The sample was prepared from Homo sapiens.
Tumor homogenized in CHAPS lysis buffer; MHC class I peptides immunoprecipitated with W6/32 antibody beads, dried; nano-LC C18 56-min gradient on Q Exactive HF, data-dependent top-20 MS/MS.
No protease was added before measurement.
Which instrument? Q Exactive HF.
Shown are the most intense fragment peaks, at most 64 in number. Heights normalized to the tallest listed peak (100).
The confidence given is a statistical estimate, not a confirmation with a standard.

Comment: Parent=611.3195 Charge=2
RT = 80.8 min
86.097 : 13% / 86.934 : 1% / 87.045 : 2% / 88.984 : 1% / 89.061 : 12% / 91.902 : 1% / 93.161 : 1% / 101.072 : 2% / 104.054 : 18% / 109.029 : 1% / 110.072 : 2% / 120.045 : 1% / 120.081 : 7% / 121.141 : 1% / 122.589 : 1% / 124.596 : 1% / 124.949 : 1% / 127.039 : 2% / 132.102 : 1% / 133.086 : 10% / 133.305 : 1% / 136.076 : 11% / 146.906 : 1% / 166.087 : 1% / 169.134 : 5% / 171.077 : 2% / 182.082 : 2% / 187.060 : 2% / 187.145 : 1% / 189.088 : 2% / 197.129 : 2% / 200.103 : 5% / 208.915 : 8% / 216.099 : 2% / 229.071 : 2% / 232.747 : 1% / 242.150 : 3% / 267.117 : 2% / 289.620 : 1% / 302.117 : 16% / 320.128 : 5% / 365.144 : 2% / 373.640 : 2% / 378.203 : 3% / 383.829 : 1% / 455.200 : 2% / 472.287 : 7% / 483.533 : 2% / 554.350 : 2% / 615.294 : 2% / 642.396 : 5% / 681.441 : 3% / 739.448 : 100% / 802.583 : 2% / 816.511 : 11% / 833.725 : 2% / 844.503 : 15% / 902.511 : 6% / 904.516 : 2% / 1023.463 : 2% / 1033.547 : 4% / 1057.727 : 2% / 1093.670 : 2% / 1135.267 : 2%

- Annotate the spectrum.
  86.097 -> imm L/I, 104.054 -> imm M, 132.102 -> y1, 136.076 -> imm Y, 171.077 -> b2-H2O, 189.088 -> b2, 302.117 -> b3-H2O, 320.128 -> b3, 472.287 -> y4, 642.396 -> y6, 739.448 -> y7, 902.511 -> y8, 1033.547 -> y9

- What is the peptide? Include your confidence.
  STMYPGLPSRL - almost certain, 99%

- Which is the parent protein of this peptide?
  Actin-related protein 2 (ACTR2, P61160), residues 307 to 317.